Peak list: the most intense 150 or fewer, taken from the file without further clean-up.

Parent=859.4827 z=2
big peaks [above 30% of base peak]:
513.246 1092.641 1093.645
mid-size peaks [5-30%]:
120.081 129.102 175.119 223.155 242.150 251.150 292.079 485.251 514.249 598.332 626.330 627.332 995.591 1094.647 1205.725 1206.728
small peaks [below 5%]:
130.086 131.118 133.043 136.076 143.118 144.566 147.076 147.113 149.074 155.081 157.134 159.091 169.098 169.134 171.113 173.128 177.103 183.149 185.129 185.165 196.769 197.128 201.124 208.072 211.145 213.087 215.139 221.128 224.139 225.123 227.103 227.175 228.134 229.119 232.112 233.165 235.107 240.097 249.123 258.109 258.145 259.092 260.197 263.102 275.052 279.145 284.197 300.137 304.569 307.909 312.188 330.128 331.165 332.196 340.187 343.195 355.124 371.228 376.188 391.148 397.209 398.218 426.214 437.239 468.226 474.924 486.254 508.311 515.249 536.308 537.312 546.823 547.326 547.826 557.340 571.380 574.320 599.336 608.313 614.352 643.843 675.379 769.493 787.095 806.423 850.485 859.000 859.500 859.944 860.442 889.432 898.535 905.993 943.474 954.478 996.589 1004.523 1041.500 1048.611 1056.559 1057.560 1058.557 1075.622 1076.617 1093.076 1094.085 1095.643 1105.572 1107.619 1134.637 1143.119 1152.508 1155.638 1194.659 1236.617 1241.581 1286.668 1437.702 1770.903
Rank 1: DFLHLPPEIVPATLR (99%)
Modifications: none | Monoisotopic mass: 1716.9563 Da | Precursor error: -3.2 ppm | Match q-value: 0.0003
Annotation:
* 1092.641 = y10
* 1093.645 = y10 13C
* 513.246 = b4
* 626.330 = b5
* 1094.647 = y10 13C2
* 514.249 = b4 13C
* 485.251 = a4
* 120.081 = F immonium
* 251.150 = internal-LH
* 1205.725 = y11
* 627.332 = b5 13C
* 598.332 = a5
* 223.155 = internal-LH-28
* 175.119 = y1
* 995.591 = y9
* 1206.728 = y11 13C
* 599.336 = a5 13C
* 263.102 = b2
* 546.823 = y10(2+)
* 536.308 = internal-PPEIV
* 769.493 = y7
* 1075.622 = y10-17
* 169.134 = internal-VP-28
* 557.340 = y5
* 437.239 = internal-LPPE
* 996.589 = y9 13C
* 547.326 = y10(2+) 13C
* 850.485 = precursor-18(2+)
* 235.107 = a2
* 547.826 = y10(2+) 13C2
* 486.254 = a4 13C
* 398.218 = internal-FLH
* 1076.617 = y10-17 13C
* 197.128 = internal-VP
* 183.149 = internal-LP-28
* 1095.643 = y10 13C3
* 169.098 = internal-PA
* 898.535 = y8
* 515.249 = b4 13C2
* 227.103 = internal-PE
* 537.312 = internal-PPEIV 13C
* 376.188 = b3
* 340.187 = internal-PEI
* 608.313 = b5-18
* 211.145 = internal-LP
* 215.139 = internal-TL

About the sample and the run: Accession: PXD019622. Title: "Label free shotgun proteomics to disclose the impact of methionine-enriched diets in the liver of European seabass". The sample was prepared from Dicentrarchus labrax. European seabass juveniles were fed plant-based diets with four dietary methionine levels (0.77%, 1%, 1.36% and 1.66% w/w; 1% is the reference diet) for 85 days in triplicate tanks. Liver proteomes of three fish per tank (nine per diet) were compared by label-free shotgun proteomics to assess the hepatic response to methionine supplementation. The proteins underwent trypsin digestion. Mass spectrometer used: Q Exactive.